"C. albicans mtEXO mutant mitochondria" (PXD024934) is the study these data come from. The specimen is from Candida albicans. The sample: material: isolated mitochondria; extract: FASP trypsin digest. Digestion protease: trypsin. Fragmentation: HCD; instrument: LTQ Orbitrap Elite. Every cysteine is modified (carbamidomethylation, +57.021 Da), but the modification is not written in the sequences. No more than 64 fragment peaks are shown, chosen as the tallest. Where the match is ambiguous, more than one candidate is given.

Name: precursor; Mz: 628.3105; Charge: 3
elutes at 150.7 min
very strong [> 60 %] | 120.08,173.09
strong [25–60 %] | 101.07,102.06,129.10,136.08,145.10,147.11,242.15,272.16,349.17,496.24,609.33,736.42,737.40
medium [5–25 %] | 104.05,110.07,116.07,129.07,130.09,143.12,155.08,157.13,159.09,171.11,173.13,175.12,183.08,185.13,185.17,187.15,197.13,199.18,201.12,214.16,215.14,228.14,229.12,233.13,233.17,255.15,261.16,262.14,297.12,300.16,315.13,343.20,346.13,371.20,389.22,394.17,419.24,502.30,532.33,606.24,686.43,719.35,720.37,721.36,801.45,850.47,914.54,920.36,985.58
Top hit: EANPYSEELLQIFSDK
Reliability: 99%
Chemical formula: C84H127N19O30
Error: +5.3 ppm
Explained intensity: 54%
Bond coverage: 8 of 15
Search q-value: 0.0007
Protein: IPO4/5-like TPR repeats domain-containing protein (CAALFM_C105630CA, A0A1D8PDL7)
Location: 893-908
Residues the ladder does not order: E1-N3, P4-E8, L10-Q11
Annotated peaks: 101.07: imm(Q); 102.06: a1; 120.08: imm(F); 129.10: y1-H2O; 130.09: y1-NH3; 136.08: imm(Y); 147.11: y1; 173.09: a2; 183.08: b2-H2O; 214.16: int. LQ-CO; 233.17: int. IF-CO; 242.15: int. LQ; 261.16: int. IF; 262.14: y2; 297.12: b3-H2O; 315.13: b3; 346.13: int. SEE; 349.17: y3; 394.17: b4-H2O; 496.24: y4; 606.24: int. PYSEE; 609.33: y5; 720.37: y6-NH3; 850.47: y7; 920.36: b8
Likely interfering peptide: TAVALDAILNQK (2+, m/z 628.87): 272.16: b3; 343.20: b4; 389.22: y3; 502.30: y4; 686.43: y6; 801.45: y7; 914.54: y8; 985.58: y9